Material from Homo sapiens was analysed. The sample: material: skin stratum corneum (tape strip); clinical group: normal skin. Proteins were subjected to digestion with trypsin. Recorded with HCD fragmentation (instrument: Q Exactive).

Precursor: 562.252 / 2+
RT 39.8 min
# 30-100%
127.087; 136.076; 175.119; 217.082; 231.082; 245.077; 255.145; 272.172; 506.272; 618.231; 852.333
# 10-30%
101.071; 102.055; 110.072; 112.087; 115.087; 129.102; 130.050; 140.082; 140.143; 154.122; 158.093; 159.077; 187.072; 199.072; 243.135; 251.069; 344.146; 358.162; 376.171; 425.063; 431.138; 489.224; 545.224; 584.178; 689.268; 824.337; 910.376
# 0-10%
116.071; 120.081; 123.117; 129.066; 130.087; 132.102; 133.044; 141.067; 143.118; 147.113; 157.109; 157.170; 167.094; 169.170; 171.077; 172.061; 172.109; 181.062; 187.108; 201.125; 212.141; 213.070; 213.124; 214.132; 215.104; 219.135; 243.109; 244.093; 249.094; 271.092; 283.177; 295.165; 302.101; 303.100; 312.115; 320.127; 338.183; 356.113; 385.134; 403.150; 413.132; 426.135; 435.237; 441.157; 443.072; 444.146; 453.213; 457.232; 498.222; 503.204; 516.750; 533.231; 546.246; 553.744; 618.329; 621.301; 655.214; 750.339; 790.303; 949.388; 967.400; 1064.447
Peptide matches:
  (cam)-RC(cam)EDAYPR: 75%
  other: 25%
Precursor neutral mass: 1122.489 Da
Labelled peaks:
* 102.055 = Imm-E
* 112.087 = Imm-R-NH3
* 133.044 = Imm-C(cam)
* 136.076 = Imm-Y
* 157.109 = y1-H2O
* 158.093 = y1-NH3
* 175.119 = y1
* 214.132 = b1
* 255.145 = y2-NH3
* 272.172 = y2
* 435.237 = y3
* 503.204 = b3
* 506.272 = y4
* 553.744 = prec-NH3^2
* 618.231 = b4
* 621.301 = y5
* 689.268 = b5
* 750.339 = y6
* 824.337 = a6
* 852.333 = b6
* 910.376 = y7
* 949.388 = b7